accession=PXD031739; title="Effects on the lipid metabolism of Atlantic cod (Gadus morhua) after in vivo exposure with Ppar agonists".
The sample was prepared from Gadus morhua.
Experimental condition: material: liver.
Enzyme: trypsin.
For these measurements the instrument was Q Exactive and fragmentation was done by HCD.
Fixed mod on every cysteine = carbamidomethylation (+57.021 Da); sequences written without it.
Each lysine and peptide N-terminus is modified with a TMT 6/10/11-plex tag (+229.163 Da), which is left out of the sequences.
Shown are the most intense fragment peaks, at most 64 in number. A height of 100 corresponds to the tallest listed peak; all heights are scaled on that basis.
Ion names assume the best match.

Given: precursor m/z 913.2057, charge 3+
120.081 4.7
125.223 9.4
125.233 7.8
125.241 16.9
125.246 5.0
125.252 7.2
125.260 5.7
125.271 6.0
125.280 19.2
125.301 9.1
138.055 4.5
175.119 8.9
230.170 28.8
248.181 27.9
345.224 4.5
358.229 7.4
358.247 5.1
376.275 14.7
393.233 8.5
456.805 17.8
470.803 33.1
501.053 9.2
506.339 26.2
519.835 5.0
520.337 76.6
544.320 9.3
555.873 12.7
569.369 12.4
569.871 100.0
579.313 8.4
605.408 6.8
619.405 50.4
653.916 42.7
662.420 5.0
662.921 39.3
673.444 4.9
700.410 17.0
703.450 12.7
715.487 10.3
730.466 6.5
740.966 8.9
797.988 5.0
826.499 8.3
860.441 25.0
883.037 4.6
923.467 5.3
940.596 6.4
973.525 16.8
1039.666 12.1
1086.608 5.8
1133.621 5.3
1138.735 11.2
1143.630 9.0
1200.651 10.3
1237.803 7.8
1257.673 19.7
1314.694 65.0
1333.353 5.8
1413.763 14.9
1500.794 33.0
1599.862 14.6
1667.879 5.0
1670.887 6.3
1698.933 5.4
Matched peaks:
y1: 175.119
whole tag: 230.170
y3: 345.224
b1: 358.229
b2++: 358.247
b5++: 470.803
b6++: 520.337
y5: 544.320
b7++: 569.871
b8++: 619.405
b9-H2O++: 653.916
b9++: 662.921
y7: 700.410
b10-H2O++: 703.450
b2: 715.487
b11++: 740.966
b13++: 797.988
b14++: 826.499
y8: 860.441
b15++: 883.037
b5: 940.596
y9: 973.525
b6: 1039.666
y10: 1086.608
b7: 1138.735
y11: 1143.630
y12: 1200.651
b8: 1237.803
y13: 1257.673
y14: 1314.694
y15: 1413.763
y16: 1500.794
y17: 1599.862
y18: 1698.933
Rank 1: QKPGAVVVSVGGGGLLCGVAQGLR (very strong, 99%)
Precursor error: +4.2 ppm
Bond coverage: 18 of 23
Protein match: L-serine ammonia-lyase (sdsl, A0A8C4YZ88)
Residues the ladder does not order: P3-A5, G18-V19, A20-Q21, G22-L23
Probable second peptide in the scan: YWLCAATGPSIK [z=2] - y1 376.275, b2 579.313, y4 673.444, y5 730.466, b5 923.467, y9 1133.621